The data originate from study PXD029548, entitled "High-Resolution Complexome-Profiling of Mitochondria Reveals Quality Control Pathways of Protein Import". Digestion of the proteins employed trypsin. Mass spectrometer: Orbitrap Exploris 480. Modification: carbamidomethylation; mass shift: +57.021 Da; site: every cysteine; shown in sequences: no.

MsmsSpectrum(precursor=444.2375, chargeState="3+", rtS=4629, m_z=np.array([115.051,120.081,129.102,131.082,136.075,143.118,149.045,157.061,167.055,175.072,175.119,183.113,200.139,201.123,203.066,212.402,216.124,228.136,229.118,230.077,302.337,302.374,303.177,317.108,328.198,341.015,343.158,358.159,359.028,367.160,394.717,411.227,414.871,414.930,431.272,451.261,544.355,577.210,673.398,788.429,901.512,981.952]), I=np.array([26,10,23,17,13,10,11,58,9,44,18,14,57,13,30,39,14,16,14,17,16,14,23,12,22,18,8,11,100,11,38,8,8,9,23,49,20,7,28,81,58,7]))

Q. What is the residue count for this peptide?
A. Its length is 11 residues.

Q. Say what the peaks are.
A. 175.07: a2 | 175.12: y1 | 200.14: int NI-CO | 201.12: int LD-CO | 203.07: b2 | 228.14: int NI | 229.12: int LD | 230.08: int DN | 303.18: y2 | 317.11: b3 | 328.20: y5-H2O 2+ | 358.16: int LDE | 394.72: y6 2+ | 431.27: y3 | 451.26: y7 2+ | 544.36: y4 | 673.40: y5 | 788.43: y6 | 901.51: y7

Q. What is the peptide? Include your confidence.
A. SDNILDELKQR (prob. 0.99)

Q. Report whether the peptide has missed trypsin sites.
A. Cleavage was missed after K9, for a total of 1.

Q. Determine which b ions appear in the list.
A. b2 and b3.

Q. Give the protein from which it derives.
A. Tyrosine--tRNA ligase, mitochondrial (MSY1, P48527), residues 53 to 63.

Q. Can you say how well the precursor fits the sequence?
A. The error is +1.4 ppm, given a calculated m/z of 444.2369.